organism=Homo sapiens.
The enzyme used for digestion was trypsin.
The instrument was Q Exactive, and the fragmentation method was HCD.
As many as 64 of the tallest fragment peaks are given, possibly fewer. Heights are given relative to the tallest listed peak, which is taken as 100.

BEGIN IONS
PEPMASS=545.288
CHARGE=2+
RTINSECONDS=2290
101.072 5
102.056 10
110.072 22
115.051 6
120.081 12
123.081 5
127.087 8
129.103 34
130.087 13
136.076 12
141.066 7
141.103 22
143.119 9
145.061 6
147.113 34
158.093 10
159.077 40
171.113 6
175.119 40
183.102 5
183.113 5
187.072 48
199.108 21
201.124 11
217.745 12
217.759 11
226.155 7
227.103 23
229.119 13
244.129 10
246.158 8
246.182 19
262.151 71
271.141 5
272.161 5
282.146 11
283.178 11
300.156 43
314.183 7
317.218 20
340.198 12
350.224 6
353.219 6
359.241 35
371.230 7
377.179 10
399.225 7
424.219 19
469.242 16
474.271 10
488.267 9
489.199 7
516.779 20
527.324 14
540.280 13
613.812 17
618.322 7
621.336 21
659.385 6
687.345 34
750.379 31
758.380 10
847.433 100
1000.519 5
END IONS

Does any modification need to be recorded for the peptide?
Yes. To be listed: a diglycine remnant of ubiquitin on K1.

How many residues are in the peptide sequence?
Number of residues: 8.

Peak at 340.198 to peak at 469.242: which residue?
The gap is 129.044, which matches glutamate (E), residue mass 129.043.

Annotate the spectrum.
y1 +R = 175.119, y2 +A = 246.158, y3 +I = 359.241, y4 +D = 474.271, y5 +F = 621.336, y6 +E = 750.379, y7 +P = 847.433, y7²⁺ = 424.219, b2 +K(+114.04)P = 340.198, b3 +E = 469.242, y1-NH3 = 158.093, int(DIA) = 300.156, int(PEFD) = 489.199, E immonium = 102.056, F immonium = 120.081

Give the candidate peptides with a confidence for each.
K(+114.04)PEFDIAR
Reliability: high
Lower-ranked matches: nothing close

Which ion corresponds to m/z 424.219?
Peak m/z 424.219 -> y7²⁺: the last 7 residues (PEFDIAR), charge 2+.

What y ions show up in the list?
y1, y2, y3, y4, y5, y6 and y7.